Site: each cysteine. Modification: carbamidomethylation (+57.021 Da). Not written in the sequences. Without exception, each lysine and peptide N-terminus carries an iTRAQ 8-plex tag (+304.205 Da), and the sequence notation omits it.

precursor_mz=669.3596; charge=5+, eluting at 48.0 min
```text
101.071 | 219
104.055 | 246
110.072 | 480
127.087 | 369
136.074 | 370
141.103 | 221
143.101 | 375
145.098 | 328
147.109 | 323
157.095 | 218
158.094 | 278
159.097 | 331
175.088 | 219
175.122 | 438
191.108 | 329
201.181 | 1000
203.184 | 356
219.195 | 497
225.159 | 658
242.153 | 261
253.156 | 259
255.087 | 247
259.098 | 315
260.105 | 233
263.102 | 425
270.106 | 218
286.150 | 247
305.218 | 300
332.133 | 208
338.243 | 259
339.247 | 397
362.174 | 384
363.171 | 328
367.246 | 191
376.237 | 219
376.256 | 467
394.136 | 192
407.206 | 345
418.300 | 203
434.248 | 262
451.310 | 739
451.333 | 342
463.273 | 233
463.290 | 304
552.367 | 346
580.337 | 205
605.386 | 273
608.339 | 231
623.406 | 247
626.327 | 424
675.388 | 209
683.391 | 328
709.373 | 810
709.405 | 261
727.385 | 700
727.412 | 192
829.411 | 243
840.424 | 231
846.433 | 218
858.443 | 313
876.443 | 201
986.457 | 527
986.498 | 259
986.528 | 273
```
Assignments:
imm Q	101.071
imm M	104.055
imm H	110.072
imm Y	136.074
internal FDV	362.174
b1	376.256
y1	451.310
b2	463.273
y2	552.367
y3-18	605.386
b3-18	608.339
y3	623.406
b4-18	709.373
b4	727.385
b5-18	840.424
b5	858.443
b6	986.498
Hits:
#1 ASYTMQLAMFDVVPQHIQNQLATK [90%]
Modified residues: only the fixed ones | Formula: C135[13C]14H240N38[15N]2O42S2 | Calculated mass: 3341.7726 Da | Error: -3.3 ppm | Explained intensity: 31% | Neutral mass: 3341.762 Da

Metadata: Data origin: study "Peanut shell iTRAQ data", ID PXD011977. Sample species: Arachis hypogaea. Sample conditions: run type: fraction series; material: shell; extract: high-pH reversed-phase peptide fraction; itraq channels: mixed treatment conditions. The peptides result from digestion with trypsin. Acquisition was done on TripleTOF 5600.